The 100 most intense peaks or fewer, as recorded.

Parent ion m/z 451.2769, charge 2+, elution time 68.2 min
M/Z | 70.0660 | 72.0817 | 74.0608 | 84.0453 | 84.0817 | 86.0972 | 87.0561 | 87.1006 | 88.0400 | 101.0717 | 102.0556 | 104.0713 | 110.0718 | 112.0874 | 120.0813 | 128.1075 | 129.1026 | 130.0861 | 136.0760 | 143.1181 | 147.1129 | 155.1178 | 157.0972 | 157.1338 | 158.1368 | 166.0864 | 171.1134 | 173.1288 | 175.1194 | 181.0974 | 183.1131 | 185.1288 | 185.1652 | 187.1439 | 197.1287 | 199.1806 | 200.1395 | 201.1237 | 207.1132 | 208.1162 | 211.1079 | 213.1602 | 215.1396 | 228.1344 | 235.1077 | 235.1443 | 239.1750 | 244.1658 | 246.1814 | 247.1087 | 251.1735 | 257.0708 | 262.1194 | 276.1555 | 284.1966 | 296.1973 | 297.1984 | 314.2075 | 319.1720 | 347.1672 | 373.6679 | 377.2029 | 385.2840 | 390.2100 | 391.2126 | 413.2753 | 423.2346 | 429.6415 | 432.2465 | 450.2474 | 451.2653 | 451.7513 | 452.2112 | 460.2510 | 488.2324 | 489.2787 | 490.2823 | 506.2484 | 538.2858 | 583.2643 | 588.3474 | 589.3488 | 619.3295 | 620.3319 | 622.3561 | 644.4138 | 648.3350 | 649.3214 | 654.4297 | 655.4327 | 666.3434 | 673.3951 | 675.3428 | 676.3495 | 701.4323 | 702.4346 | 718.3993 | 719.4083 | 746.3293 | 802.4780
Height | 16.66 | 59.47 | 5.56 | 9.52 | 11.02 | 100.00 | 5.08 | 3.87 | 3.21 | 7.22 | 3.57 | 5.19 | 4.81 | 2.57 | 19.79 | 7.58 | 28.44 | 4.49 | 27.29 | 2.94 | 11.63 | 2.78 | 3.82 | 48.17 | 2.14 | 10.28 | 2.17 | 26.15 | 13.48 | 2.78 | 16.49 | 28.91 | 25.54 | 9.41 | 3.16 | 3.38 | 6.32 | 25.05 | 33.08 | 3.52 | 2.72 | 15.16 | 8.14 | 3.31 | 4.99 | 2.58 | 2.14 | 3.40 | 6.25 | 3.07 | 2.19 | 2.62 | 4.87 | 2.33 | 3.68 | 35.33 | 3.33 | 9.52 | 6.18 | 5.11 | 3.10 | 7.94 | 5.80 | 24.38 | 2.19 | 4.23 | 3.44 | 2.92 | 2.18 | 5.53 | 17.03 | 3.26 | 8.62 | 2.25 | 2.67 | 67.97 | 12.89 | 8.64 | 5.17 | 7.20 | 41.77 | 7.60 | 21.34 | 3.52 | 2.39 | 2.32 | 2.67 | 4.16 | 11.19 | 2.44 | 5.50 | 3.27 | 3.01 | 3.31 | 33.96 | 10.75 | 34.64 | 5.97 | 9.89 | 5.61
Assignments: [(175.1194, "y1"), (319.1720, "y3"), (390.2100, "y4"), (489.2787, "y5"), (588.3474, "y6"), (701.4323, "y7"), (802.4780, "y8"), (201.1237, "b2"), (314.2075, "b3"), (413.2753, "b4"), (183.1131, "b2-H2O"), (296.1973, "b3-H2O"), (173.1288, "a2"), (385.2840, "a4"), (143.1181, "internal VA-CO"), (171.1134, "internal VA"), (185.1652, "internal LV-CO"), (187.1439, "internal TL-CO"), (197.1287, "internal TL-H2O"), (213.1602, "internal LV"), (215.1396, "internal TL"), (72.0817, "immonium V"), (74.0608, "immonium T"), (86.0972, "immonium L/I"), (112.0874, "immonium R-NH3"), (87.1006, "immonium L/I M+1"), (297.1984, "b3-H2O M+1"), (391.2126, "y4 M+1"), (490.2823, "y5 M+1"), (589.3488, "y6 M+1"), (702.4346, "y7 M+1")]
Peptide matches:
- VTLVVASGR (0.99)
Mods: none
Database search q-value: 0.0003
Protein: 27S pre-rRNA (guanosine(2922)-2'-O)-methyltransferase (SPB1, P25582)
Residues whose order the peaks leave open: S7-G8
Looks chimeric with: ALVLETEK, 2+, precursor 451.76. Ions: y1 147.1129, b2 185.1288, y2 276.1555, b3 284.1966, y3 377.2029, y4 506.2484, y5 619.3295, y6 718.3993

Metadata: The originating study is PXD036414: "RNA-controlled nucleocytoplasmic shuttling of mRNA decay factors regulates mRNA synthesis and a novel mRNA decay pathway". Sample: Saccharomyces cerevisiae. FLAG-tagged Xrn1 interactome affinity purified from yeast, separated by SDS-PAGE, in-gel trypsin digestion, LC-MS/MS on Q Exactive. Sample details: treatment: anti-FLAG pull-down (bait Xrn1-FLAG); extract: SDS-PAGE in-gel tryptic digest. The protein sample was treated with trypsin for digestion. Fragmentation by HCD; spectra measured on Q Exactive.